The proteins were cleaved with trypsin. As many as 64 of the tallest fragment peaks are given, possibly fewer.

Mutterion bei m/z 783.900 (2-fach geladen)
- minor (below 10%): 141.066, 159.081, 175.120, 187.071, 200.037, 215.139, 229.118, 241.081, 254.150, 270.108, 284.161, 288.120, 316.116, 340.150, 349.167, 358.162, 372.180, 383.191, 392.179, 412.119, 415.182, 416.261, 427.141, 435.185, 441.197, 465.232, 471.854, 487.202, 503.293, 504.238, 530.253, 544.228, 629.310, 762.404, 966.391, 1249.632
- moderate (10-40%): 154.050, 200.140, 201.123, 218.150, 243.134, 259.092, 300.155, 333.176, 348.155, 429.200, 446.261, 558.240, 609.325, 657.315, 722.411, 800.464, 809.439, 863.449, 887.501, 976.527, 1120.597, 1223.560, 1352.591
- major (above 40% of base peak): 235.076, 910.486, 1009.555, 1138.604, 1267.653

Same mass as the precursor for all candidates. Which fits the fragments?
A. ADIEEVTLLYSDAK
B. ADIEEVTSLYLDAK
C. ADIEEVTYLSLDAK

B; ADIEEVTSLYLDAK.

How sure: confident
Ions assigned:
910.486	y8
1138.604	y10
1009.555	y9
1267.653	y11
809.439	y7
609.325	y5
243.134	int IE
300.155	b3
333.176	y3
558.240	b5
201.123	y2-NH3
446.261	y4
429.200	b4
218.150	y2
722.411	y6
657.315	b6
200.140	y2-H2O
259.092	int EE
1120.597	y10-H2O
372.180	int IEE
1249.632	y11-H2O
465.232	int TSLY
358.162	int DIE
487.202	int DIEE
229.118	int DI
392.179	int YLD
215.139	int IE-CO
629.310	a6
340.150	int DIE-H2O
187.071	b2
241.081	int EE-H2O